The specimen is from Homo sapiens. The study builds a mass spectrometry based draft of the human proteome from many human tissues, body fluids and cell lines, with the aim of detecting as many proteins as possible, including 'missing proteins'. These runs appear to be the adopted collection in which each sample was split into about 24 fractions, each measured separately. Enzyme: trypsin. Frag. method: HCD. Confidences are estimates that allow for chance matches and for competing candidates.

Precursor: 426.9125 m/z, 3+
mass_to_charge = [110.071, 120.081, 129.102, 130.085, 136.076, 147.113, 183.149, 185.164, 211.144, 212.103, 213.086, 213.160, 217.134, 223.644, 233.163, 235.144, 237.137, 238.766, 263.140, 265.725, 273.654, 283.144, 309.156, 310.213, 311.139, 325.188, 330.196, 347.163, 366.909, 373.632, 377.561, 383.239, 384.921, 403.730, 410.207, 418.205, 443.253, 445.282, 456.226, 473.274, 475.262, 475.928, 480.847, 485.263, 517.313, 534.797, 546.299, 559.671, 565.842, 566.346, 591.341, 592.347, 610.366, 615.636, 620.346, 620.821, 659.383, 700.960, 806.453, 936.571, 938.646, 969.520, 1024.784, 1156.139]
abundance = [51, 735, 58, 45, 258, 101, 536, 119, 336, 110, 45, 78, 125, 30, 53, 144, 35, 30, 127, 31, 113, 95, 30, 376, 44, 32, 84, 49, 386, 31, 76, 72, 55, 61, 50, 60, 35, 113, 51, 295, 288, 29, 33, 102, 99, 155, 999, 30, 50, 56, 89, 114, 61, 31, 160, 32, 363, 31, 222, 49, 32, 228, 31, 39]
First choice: PIVYFLAGRDK (prob. 0.99)
Modifications: none; Molecular formula: C61H95N15O15; Calculated monoisotopic mass: 1277.7132 Da; Mass error: +1.9 ppm; Explained intensity: 77%; Protein: Mas-related G-protein coupled receptor member F (MRGPRF, Q96AM1); Residues: 288-298; Residues the ladder does not order: G8-D10
Labelled peaks: 147.113 -> y(1)+, 475.262 -> y(4)+, 546.299 -> y(5)+, 273.654 -> y(5)++, 659.383 -> y(6)+, 330.196 -> y(6)++, 806.453 -> y(7)+, 403.730 -> y(7)++, 969.520 -> y(8)+, 485.263 -> y(8)++, 534.797 -> y(9)++, 591.341 -> y(10)++, 211.144 -> b(2)+, 310.213 -> b(3)+, 473.274 -> b(4)+, 620.346 -> b(5)+, 129.102 -> y(1)-H2O+, 130.085 -> y(1)-NH3+, 183.149 -> a(2)+, 445.282 -> a(4)+, 592.347 -> a(5)+, 185.164 -> internal-IV-CO, 213.160 -> internal-IV, 235.144 -> internal-VY-CO, 263.140 -> internal-VY, 283.144 -> internal-YF-CO, 311.139 -> internal-YF, 410.207 -> internal-VYF, 120.081 -> Imm-F, 136.076 -> Imm-Y